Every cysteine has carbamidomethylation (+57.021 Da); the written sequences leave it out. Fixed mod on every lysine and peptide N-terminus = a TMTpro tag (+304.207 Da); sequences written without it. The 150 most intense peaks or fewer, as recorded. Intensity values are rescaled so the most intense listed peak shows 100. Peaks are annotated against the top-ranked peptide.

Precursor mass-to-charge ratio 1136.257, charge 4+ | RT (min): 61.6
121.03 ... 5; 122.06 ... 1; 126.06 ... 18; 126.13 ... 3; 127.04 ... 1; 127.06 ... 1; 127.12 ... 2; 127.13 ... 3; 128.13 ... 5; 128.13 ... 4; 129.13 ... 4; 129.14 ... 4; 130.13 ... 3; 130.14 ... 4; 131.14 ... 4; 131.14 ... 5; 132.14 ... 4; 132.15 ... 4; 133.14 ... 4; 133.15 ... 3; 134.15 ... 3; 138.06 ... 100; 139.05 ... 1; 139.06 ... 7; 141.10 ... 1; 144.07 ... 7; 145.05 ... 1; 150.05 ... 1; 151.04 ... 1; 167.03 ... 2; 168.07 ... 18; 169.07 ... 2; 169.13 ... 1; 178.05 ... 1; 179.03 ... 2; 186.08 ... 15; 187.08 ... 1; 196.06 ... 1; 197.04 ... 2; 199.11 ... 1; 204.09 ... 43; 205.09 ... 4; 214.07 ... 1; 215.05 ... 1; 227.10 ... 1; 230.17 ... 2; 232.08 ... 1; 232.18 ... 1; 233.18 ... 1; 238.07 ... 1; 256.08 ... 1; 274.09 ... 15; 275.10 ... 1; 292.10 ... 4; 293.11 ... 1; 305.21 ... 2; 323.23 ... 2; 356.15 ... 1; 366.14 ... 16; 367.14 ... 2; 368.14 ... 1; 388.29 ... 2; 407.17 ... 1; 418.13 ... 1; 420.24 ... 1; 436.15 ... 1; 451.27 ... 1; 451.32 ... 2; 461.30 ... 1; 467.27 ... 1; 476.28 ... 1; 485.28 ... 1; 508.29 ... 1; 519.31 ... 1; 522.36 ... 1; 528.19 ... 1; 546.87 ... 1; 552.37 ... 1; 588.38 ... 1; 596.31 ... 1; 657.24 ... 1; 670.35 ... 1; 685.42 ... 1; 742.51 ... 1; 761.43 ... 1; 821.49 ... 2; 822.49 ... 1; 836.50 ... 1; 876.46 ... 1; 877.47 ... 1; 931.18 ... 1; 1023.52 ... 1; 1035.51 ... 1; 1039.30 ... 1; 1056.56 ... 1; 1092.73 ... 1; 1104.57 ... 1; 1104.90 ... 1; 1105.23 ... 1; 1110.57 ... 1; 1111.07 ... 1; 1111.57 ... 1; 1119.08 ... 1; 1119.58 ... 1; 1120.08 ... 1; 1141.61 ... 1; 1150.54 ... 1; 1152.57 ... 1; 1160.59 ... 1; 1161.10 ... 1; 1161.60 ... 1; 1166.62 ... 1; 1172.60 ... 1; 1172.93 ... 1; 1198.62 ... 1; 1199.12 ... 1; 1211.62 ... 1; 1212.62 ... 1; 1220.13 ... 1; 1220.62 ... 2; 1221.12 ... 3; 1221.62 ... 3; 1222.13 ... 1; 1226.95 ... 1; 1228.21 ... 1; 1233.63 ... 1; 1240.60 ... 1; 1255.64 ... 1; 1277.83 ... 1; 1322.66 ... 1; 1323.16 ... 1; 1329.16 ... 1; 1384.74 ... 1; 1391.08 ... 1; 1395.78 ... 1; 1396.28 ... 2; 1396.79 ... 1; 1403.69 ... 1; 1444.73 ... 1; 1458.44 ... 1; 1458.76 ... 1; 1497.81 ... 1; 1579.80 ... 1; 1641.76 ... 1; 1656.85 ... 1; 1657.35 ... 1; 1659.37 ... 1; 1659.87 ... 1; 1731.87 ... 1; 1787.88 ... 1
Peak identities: no assignments
Putative peptide: no peptide assigned
Observed mass: 4540.999 Da

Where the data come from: The sample under study is from Homo sapiens. Recorded for this sample: material: aortic valve leaflet; extract: guanidine HCl extract, glycopeptide enriched (HILIC-Z); multiplexed groups: control valve, noncalcified and calcified regions of diseased valve, pooled reference. Proteolysis: trypsin. Instrument: Orbitrap Ascend (fragmentation by HCD).